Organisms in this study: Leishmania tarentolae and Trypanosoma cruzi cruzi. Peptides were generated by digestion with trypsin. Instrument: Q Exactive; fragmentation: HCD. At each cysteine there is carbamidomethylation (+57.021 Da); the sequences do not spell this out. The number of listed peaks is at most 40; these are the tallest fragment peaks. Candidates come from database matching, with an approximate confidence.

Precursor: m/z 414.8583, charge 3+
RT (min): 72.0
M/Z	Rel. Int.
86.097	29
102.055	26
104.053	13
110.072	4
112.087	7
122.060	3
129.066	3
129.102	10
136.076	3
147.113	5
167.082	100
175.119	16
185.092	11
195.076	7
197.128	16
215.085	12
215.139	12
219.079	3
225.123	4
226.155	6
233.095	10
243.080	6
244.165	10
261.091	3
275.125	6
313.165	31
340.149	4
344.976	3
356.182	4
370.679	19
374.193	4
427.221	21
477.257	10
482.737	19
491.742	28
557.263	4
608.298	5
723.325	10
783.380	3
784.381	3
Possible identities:
1. EMEIDMYRR 0.99
Mods: none; Formula: C51H83N15O17S2; Mass error: -0.2 ppm; Explained intensity: 53%; Cleavages seen: 6 of 8; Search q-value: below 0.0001; Source protein: Pentacotripeptide-repeat region of PRORP domain-containing protein (LtaPh_2017200, A0A640KET7); Residues: 37-45; Protein's organism: Leishmania tarentolae; Measured neutral mass: 1241.553 Da; Residues the ladder does not order: M6-R8
Peak identities: 175.119 [y1], 313.165 [y4 2+], 370.679 [y5 2+], 427.221 [y6 2+], 491.742 [y7 2+], 557.263 [y8 2+], 261.091 [b2], 477.257 [y3-NH3], 608.298 [y4-NH3], 723.325 [y5-NH3], 482.737 [y7-H2O 2+], 243.080 [b2-H2O], 102.055 [a1], 233.095 [a2], 86.097 [imm L/I], 104.053 [imm M], 112.087 [imm R-NH3], 136.076 [imm Y]